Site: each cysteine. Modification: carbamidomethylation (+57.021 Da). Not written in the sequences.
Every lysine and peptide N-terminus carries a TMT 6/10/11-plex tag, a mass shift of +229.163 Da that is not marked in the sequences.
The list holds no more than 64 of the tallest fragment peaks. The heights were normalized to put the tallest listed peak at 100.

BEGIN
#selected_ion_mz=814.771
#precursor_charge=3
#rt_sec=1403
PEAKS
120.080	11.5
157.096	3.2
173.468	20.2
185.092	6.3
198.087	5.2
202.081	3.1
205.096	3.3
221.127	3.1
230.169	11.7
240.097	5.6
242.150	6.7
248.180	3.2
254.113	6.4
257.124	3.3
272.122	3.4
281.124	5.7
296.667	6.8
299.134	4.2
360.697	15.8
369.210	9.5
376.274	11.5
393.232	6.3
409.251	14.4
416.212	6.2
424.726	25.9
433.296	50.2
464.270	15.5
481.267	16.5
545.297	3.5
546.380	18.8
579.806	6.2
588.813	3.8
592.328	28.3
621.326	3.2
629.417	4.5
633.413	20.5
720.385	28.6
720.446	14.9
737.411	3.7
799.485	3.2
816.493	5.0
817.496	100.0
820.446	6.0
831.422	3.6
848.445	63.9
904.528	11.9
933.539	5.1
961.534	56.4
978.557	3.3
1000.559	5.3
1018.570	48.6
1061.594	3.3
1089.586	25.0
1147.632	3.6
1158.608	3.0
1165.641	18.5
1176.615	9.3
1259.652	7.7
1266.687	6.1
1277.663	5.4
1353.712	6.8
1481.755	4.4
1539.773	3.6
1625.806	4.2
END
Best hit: YAQQQLQSTFGGSPSSLGK
Certainty: 99%
Other contenders: none in contention
Mods: only the fixed ones | Elemental formula: C102[13C]8H174N26[15N]2O34 | Calculated monoisotopic mass: 2441.2956 Da | Bond coverage: 18 of 18 | Protein's organism: Chaetomium thermophilum | Residues whose order the peaks leave open: none
Assigned peaks: 376.27 y1, 433.30 y2, 546.38 y3, 633.41 y4, 720.45 y5, 817.50 y6, 409.25 y6^2, 904.53 y7, 1018.57 y9, 1165.64 y10, 1266.69 y11, 1353.71 y12, 393.23 b1, 464.27 b2, 592.33 b3, 720.39 b4, 848.45 b5, 961.53 b6, 1089.59 b7, 1176.62 b8, 1277.66 b9, 1481.76 b11, 1625.81 b13, 799.49 y6-H2O, 1000.56 y9-H2O, 1147.63 y10-H2O, 831.42 b5-NH3, 1158.61 b8-H2O, 1259.65 b9-H2O, 820.45 a5, 933.54 a6, 1061.59 a7, 157.10 int(SP-CO), 185.09 int(SP), 202.08 int(GGS), 205.10 int(FG), 242.15 int(QL), 254.11 int(SPS-H2O), 257.12 int(QQ), 272.12 int(SPS), 299.13 int(GGSP), 120.08 F immonium, 230.17 tag ion

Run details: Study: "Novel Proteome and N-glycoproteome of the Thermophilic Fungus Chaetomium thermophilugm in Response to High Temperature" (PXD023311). The origin of the sample is Thermochaetoides thermophila. Sample conditions: strain: CGMCC 3.17990; material: mycelium; medium: CCM medium; time: 3 days growth; temperature: 30, 50 and 55 °C mixed in one TMT set; fraction: 3. The enzyme used for digestion was trypsin. Instrument: Q Exactive Plus, HCD.